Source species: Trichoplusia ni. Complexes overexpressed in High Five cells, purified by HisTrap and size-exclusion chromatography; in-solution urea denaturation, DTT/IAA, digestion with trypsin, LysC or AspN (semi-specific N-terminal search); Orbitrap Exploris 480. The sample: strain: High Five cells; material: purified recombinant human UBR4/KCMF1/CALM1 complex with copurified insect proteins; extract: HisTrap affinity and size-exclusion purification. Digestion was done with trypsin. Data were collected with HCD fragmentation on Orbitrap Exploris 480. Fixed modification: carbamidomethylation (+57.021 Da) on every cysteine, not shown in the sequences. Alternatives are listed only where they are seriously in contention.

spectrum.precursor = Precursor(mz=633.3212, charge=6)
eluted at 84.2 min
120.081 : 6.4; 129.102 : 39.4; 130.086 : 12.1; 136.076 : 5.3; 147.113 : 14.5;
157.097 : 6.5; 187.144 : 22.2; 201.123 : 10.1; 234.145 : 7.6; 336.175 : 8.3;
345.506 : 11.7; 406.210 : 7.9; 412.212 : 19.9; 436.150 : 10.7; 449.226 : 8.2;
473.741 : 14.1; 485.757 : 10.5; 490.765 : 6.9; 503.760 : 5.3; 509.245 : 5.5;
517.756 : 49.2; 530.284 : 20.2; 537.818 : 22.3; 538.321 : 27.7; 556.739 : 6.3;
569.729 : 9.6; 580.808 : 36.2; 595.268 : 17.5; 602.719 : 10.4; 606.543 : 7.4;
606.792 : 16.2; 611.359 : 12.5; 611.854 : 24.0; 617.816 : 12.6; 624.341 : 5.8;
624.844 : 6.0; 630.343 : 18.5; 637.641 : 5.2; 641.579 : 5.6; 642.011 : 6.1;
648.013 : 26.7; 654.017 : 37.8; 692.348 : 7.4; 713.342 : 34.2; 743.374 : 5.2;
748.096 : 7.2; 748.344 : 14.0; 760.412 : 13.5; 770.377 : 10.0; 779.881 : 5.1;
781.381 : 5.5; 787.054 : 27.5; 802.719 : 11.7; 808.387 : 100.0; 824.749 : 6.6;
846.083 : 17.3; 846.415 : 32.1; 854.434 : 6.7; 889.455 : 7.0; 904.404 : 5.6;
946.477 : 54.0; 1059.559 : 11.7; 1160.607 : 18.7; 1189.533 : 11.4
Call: RHRNM[Oxidation]SVHLSPCFRDVELGDIVTIGECRPLSK 0.90
Backbone bonds with an ion: 13 of 31 | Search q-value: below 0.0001 | From protein: Small ribosomal subunit protein uS17 (LOC113499276, A0A7E5W4F0) | Neutral mass: 3793.884 Da
Ion assignments:
120.081 : 6.4 F immonium; 129.102 : 39.4 y1-H2O+; 130.086 : 12.1 y1-NH3+; 136.076 : 5.3 ?; 147.113 : 14.5 y1+;
157.097 : 6.5 ?; 187.144 : 22.2 ?; 201.123 : 10.1 internal-LS; 234.145 : 7.6 y2+; 336.175 : 8.3 ?;
345.506 : 11.7 b8+++; 406.210 : 7.9 ?; 412.212 : 19.9 b10+++; 436.150 : 10.7 ?; 449.226 : 8.2 b7++;
473.741 : 14.1 y8++; 485.757 : 10.5 ?; 490.765 : 6.9 ?; 503.760 : 5.3 ?; 509.245 : 5.5 b8-NH3++;
517.756 : 49.2 b8++; 530.284 : 20.2 y9++; 537.818 : 22.3 ?; 538.321 : 27.7 ?; 556.739 : 6.3 ?;
569.729 : 9.6 ?; 580.808 : 36.2 y10++; 595.268 : 17.5 ?; 602.719 : 10.4 ?; 606.543 : 7.4 ?;
606.792 : 16.2 ?; 611.359 : 12.5 ?; 611.854 : 24.0 ?; 617.816 : 12.6 b10++; 624.341 : 5.8 ?;
624.844 : 6.0 ?; 630.343 : 18.5 y11++; 637.641 : 5.2 ?; 641.579 : 5.6 ?; 642.011 : 6.1 ?;
648.013 : 26.7 ?; 654.017 : 37.8 ?; 692.348 : 7.4 ?; 713.342 : 34.2 b17+++; 743.374 : 5.2 ?;
748.096 : 7.2 ?; 748.344 : 14.0 ?; 760.412 : 13.5 y6+; 770.377 : 10.0 ?; 779.881 : 5.1 ?;
781.381 : 5.5 ?; 787.054 : 27.5 ?; 802.719 : 11.7 ?; 808.387 : 100.0 b20+++; 824.749 : 6.6 ?;
846.083 : 17.3 b21+++; 846.415 : 32.1 b21+++ iso1; 854.434 : 6.7 y22+++; 889.455 : 7.0 y7+; 904.404 : 5.6 ?;
946.477 : 54.0 y8+; 1059.559 : 11.7 y9+; 1160.607 : 18.7 y10+; 1189.533 : 11.4 ?